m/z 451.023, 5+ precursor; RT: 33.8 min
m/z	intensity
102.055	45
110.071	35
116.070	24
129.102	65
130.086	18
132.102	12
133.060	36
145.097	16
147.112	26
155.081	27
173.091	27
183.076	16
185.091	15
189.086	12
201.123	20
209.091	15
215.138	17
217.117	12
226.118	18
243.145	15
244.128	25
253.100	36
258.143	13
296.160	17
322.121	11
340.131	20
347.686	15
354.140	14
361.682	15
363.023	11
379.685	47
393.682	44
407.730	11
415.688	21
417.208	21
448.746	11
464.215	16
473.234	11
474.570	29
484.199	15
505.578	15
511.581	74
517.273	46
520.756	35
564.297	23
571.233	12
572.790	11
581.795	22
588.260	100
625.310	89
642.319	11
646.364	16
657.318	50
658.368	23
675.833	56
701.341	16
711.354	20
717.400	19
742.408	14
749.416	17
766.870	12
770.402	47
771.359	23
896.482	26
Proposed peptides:
1. NKTEDLEATSEHFK[Carbamidomethyl]TTSQK 0.90
Modifications: carbamidomethylation on K14; Formula: C94H151N27O37; Theoretical neutral mass: 2250.0764 Da; Explained intensity: 49%; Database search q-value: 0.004; Protein match: Vesicle-associated membrane protein 8 (VAMP8, Q9BV40); Position in protein: 46-64; Protein's organism: Homo sapiens
Annotation:
  147.11 y1+
  564.30 y5+
  749.42 y6+
  896.48 y7+
  448.75 y7++
  517.27 y8++
  581.80 y9++
  625.31 y10++
  417.21 y10+++
  675.83 y11++
  711.35 y12++
  474.57 y12+++
  243.15 b2+
  473.23 b4+
  588.26 b5+
  701.34 b6+
  129.10 y1-H2O+
  130.09 y1-NH3+
  258.14 y2-NH3+
  173.09 y3-NH3++
  572.79 y9-H2O++
  766.87 y13-H2O++
  226.12 b2-NH3+
  571.23 b5-NH3+
  189.09 internal-TS
  354.14 internal-SEH
  102.06 immonium E
  110.07 immonium H

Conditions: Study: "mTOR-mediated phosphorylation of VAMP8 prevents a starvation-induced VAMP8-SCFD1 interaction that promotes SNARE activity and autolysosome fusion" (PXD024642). Species: Homo sapiens. The sample was digested using trypsin. Fragmentation by HCD; spectra measured on LTQ Orbitrap.